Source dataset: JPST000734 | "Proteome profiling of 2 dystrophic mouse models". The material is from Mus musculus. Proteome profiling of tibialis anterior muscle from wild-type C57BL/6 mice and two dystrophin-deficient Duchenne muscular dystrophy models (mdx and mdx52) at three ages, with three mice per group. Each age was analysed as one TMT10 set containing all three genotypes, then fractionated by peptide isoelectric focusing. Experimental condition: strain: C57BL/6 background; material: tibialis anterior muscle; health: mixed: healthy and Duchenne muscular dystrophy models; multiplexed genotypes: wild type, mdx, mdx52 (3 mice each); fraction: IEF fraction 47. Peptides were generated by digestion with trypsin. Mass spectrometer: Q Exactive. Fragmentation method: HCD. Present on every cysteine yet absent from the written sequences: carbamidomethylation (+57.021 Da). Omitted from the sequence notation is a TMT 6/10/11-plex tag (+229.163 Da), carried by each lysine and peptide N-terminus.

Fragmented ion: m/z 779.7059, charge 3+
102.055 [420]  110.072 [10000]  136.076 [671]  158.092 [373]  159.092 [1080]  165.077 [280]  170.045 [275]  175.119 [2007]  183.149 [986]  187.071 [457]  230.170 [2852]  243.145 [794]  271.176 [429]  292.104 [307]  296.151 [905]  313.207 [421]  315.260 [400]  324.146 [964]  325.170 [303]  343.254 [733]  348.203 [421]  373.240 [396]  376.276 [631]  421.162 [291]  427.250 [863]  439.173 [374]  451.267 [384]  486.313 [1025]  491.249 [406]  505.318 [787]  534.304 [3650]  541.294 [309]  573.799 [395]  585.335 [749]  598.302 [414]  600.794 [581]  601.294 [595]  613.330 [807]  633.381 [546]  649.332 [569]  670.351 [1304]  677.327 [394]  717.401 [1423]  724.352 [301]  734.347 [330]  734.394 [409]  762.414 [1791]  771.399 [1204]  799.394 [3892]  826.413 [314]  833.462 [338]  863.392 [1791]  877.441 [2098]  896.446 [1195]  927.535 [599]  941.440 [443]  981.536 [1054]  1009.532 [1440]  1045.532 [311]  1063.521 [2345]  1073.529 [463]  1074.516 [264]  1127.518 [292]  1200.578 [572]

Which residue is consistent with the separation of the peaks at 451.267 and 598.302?
The separation is 147.035, consistent with methionine (M) with oxidation at residue mass 147.035.

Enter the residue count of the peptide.
Residue count: 16.

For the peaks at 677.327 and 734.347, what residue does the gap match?
The observed gap, 57.020, agrees with the residue mass of glycine (G), 57.021.

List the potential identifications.
M(+15.99)NWGEPIHWDLDM(+15.99)YIR (confident)

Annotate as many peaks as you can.
110.07: Imm-H, 799.39: b(5)-CH4SO, 534.30: y(4)-CH4SO, 230.17: whole tag, 1063.52: y(8)-CH4SO, 877.44: y(7)-CH4SO, 175.12: y(1), 762.41: y(6)-CH4SO, 863.39: b(5), 1009.53: b(7)-CH4SO, 670.35: b(4)-CH4SO, 896.45: b(6)-CH4SO, 159.09: Imm-W, 427.25: b(2)-CH4SO, 613.33: b(3)-CH4SO, 136.08: Imm-Y, 1200.58: y(9)-CH4SO, 649.33: a(3), 1073.53: b(7), 941.44: y(7), 271.18: y(2)-NH3, 348.20: int PIH, 102.06: Imm-E, 598.30: y(4), 491.25: b(2), 677.33: b(3), 451.27: y(3), 439.17: int HWD, 158.09: y(1)-NH3, 734.35: b(4), 826.41: y(6), 1045.53: a(7), 1127.52: y(8)

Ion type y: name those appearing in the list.
y1, y3, y4, y6, y7 and y8.

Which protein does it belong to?
NADH dehydrogenase [ubiquinone] 1 beta subcomplex subunit 8, mitochondrial (Ndufb8, Q9D6J5), residues 99 to 114; it is shared, with other genes numbering 1.